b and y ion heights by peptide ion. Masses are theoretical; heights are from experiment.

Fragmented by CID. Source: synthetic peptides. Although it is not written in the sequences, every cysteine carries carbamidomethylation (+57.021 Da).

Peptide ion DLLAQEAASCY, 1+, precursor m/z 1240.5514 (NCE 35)
413.239	2	b4
429.144	2	y3
500.181	3	y4
541.298	3	b5
571.218	13	y5
670.341	13	b6
700.261	14	y6
741.378	30	b7
812.415	82	b8
828.319	16	y7
899.356	100	y8
899.447	100	b9
1012.440	8	y9
1059.478	65	b10
1125.525	1	y10

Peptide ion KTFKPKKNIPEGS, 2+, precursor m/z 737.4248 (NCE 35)
230.150	2	b2
365.734	2	b6²⁺
389.167	38	y4
486.803	4	b8²⁺
502.251	7	y5
505.313	27	b4
549.319	3	y10²⁺
591.872	14	b10²⁺
616.294	4	y6
622.854	23	y11²⁺
656.393	50	b11²⁺
673.377	28	y12²⁺
684.904	39	b12²⁺
730.461	2	b6
744.389	2	y7
858.556	9	b7
872.484	2	y8
969.536	74	y9
972.599	11	b8
1085.683	100	b9
1097.631	4	y10
1244.700	11	y11
1345.747	4	y12

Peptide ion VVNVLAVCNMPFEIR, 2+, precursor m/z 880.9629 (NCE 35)
288.203	4	y2
313.187	2	b3
412.255	3	b4
417.246	4	y3
453.729	1	y7²⁺
525.340	6	b5
533.744	1	y8²⁺
564.314	2	y4
596.377	16	b6
618.797	1	y10²⁺
661.367	100	y5
675.339	1	y11²⁺
695.445	20	b7
724.873	2	y12²⁺
781.895	5	y13²⁺
792.407	16	y6
831.429	2	y14²⁺
855.476	22	b8
906.450	46	y7
969.519	7	b9
1066.481	59	y8
1100.559	69	b10
1165.549	32	y9
1197.612	2	b11
1236.586	28	y10
1344.680	4	b12
1349.670	11	y11
1448.739	1	y12
1473.723	8	b13
1562.782	1	y13
1586.807	14	b14

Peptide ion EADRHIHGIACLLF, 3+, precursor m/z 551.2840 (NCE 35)
166.086	4	y1
279.170	2	y2
316.114	1	b3
392.254	1	y3
430.212	1	b7²⁺
458.723	11	b8²⁺
465.747	1	y8²⁺
472.215	1	b4
515.265	1	b9²⁺
590.818	1	y10²⁺
609.274	1	b5
623.322	1	y5
630.799	7	b11²⁺
687.341	56	b12²⁺
722.358	1	b6
726.382	1	y12²⁺
743.883	100	b13²⁺
793.428	1	y7
859.417	1	b7
916.438	1	b8
930.487	1	y8
1029.522	1	b9
1100.560	1	b10

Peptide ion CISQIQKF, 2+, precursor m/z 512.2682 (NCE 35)
166.086	5	y1
268.166	1	y4²⁺
274.122	27	b2
294.181	39	y2
332.195	1	y5²⁺
361.154	5	b3
375.711	1	y6²⁺
422.240	17	y3
429.729	16	b7²⁺
432.253	1	y7²⁺
489.213	26	b4
535.324	11	y4
602.297	29	b5
663.382	7	y5
730.355	56	b6
750.414	100	y6
858.450	11	b7
863.499	1	y7

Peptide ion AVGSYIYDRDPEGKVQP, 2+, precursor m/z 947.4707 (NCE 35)
315.166	1	b4
343.198	1	y3
435.222	1	y8²⁺
471.293	1	y4
478.230	1	b5
513.256	1	b9²⁺
513.272	1	y9²⁺
528.314	3	y5
570.770	1	b10²⁺
570.786	1	y10²⁺
591.314	2	b6
652.318	1	y11²⁺
657.357	1	y6
683.817	1	b12²⁺
708.859	1	y12²⁺
712.328	1	b13²⁺
754.377	27	b7
754.409	27	y7
776.376	11	b14²⁺
825.910	33	b15²⁺
862.418	3	y15²⁺
869.404	7	b8
869.436	7	y8
889.939	100	b16²⁺
911.952	1	y16²⁺
1025.505	18	b9
1025.537	18	y9
1140.532	58	b10
1140.564	58	y10
1237.585	2	b11
1303.628	4	y11
1366.627	12	b12
1416.712	1	y12
1423.649	5	b13
1551.744	6	b14
1579.775	1	y13
1650.812	6	b15

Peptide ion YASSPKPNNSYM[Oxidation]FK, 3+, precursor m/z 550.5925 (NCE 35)
221.112	1	y3²⁺
235.108	13	b2
294.181	1	y2
322.140	2	b3
346.160	1	y5²⁺
366.190	1	b7²⁺
403.181	1	y6²⁺
409.172	1	b4
441.217	1	y3
480.233	1	b9²⁺
508.729	1	y8²⁺
523.749	3	b10²⁺
572.776	1	y9²⁺
604.280	5	y4
605.280	1	b11²⁺
621.303	11	y10²⁺
634.320	1	b6
664.819	9	y11²⁺
678.798	1	b12²⁺
691.312	3	y5
708.335	100	y12²⁺
731.372	1	b7
743.853	9	y13²⁺
752.332	1	b13²⁺
805.355	1	y6
845.415	1	b8
919.398	1	y7
959.458	1	b9
1016.451	1	y8
1144.546	1	y9

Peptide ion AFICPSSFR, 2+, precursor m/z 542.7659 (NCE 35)
175.119	1	y1
219.113	24	b2
297.156	1	y5²⁺
322.187	2	y2
332.197	21	b3
377.171	16	y6²⁺
409.219	3	y3
433.713	97	y7²⁺
492.228	35	b4
496.251	3	y4
507.247	11	y8²⁺
589.280	1	b5
593.304	100	y5
676.312	2	b6
753.335	90	y6
763.344	2	b7
866.419	33	y7
910.413	2	b8

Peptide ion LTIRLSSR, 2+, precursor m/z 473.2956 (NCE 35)
175.119	64	y1
215.139	46	b2
262.151	17	y2
299.208	2	b5²⁺
328.223	2	b3
349.183	50	y3
366.230	28	y6²⁺
386.240	4	b7²⁺
416.754	33	y7²⁺
462.267	100	y4
484.324	35	b4
597.408	19	b5
618.368	3	y5
684.440	29	b6
731.452	3	y6
771.472	78	b7
832.500	2	y7

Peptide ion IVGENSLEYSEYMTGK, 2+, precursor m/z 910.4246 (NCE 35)
270.181	2	b3
305.182	9	y3
399.224	6	b4
436.222	18	y4
513.267	8	b5
554.237	2	y9²⁺
599.286	28	y5
600.299	15	b6
654.295	3	y11²⁺
711.316	12	y12²⁺
713.383	14	b7
728.328	33	y6
804.348	42	y14²⁺
815.360	59	y7
842.425	18	b8
853.883	16	y15²⁺
978.424	94	y8
1005.489	13	b9
1092.521	7	b10
1107.466	100	y9
1220.550	33	y10
1221.563	32	b11
1307.582	37	y11
1384.627	11	b12
1421.625	33	y12
1515.667	9	b13
1550.668	3	y13
1607.689	35	y14
1616.715	6	b14
1673.736	4	b15
1706.758	1	y15

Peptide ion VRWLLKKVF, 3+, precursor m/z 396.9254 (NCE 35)
166.086	28	y1
197.128	1	y3²⁺
256.177	4	b2
261.176	5	y4²⁺
265.155	4	y2
278.174	1	b4²⁺
317.718	6	y5²⁺
334.716	1	b5²⁺
374.260	4	y6²⁺
393.250	1	y3
442.256	4	b3
462.811	22	b7²⁺
467.300	3	y7²⁺
512.345	34	b8²⁺
521.345	100	y4
545.350	3	y8²⁺
555.340	25	b4
634.429	6	y5
668.424	6	b5
747.513	1	y6
796.519	6	b6
924.614	1	b7

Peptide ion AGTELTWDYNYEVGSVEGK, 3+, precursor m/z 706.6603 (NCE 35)
204.134	3	y2
230.114	2	b3
260.142	2	y5²⁺
288.653	7	y6²⁺
333.177	5	y3
338.187	6	y7²⁺
359.156	4	b4
432.245	4	y4
472.240	14	b5
484.240	12	y9²⁺
519.277	11	y5
541.262	7	y10²⁺
573.288	15	b6
576.299	73	y6
622.793	11	y11²⁺
675.367	100	y7
680.307	40	y12²⁺
759.367	16	b7
773.346	21	y13²⁺
804.410	41	y8
823.870	23	y14²⁺
874.394	12	b8
880.412	15	y15²⁺
944.934	29	y16²⁺
967.473	16	y9
995.457	5	y17²⁺
1037.457	8	b9
1081.516	2	y10
1151.500	12	b10
1244.579	1	y11
1314.564	4	b11
1359.606	1	y12
1443.606	7	b12
1545.686	1	y13
1599.696	1	b14